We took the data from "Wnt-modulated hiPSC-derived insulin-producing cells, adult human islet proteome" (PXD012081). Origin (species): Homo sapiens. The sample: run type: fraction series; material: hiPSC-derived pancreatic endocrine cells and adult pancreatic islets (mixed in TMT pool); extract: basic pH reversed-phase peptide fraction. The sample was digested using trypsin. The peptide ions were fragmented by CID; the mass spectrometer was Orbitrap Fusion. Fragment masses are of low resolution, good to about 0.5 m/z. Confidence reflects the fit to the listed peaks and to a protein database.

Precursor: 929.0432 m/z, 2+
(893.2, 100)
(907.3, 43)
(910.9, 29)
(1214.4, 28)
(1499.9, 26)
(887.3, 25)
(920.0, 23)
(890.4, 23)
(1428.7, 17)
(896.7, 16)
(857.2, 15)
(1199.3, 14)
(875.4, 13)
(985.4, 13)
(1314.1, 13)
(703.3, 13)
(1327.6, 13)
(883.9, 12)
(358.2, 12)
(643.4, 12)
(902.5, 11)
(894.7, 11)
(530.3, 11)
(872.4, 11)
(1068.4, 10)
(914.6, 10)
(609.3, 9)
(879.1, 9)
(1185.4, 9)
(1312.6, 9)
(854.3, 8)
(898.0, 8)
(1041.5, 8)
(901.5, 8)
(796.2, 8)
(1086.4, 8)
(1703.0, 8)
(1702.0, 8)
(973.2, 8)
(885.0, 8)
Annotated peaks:
- 985.4: y9
- 1214.4: y11
- 1327.6: y12
- 1428.7: y13
- 1499.9: y14
- 358.2: b1
- 530.3: b3
- 643.4: b4
- 872.4: b6
- 973.2: b7
- 1086.4: b8
- 1312.6: b10
- 854.3: b6-H2O
- 1068.4: b8-H2O
- 920.0: prec-H2O++
Rank 1: (tmt)-QATLTQTLLIQNGAR [very strong]
Mods: a TMT 6/10/11-plex tag on the N-terminus | Molecular formula: C77[13C]4H142N23[15N]O25 | Theoretical neutral mass: 1856.0683 Da | Precursor error: +1.9 ppm | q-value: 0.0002 | From protein: Integrin alpha-5 (ITGA5, P08648) | Precursor neutral mass: 1856.072 Da | Stretches of unproven order: T5-Q6, Q11-R15